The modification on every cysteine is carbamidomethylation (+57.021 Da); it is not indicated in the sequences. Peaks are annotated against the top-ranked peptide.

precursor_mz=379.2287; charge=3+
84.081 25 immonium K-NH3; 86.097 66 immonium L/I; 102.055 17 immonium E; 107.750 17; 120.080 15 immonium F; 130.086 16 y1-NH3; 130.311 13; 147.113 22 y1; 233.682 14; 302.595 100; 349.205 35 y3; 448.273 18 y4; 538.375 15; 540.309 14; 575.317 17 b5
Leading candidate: KGFLEIVTTK (confidence 90%)
Modified residues: none | Chemical formula: C53H90N12O15 | Calculated mass: 1134.6649 Da | Backbone bonds with an ion: 4 of 9 | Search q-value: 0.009 | Species: Aspergillus brasiliensis | Measured neutral mass: 1134.664 Da | Residues the ladder does not order: K1-E5

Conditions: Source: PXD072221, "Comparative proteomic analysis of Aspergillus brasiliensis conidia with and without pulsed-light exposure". This one is from Aspergillus brasiliensis CBS 101740. Recorded for this sample: strain: CBS 101740; material: conidia; treatment: untreated control; dose: 0 J/cm2. Proteins were digested with trypsin. These spectra were measured on Q Exactive HF.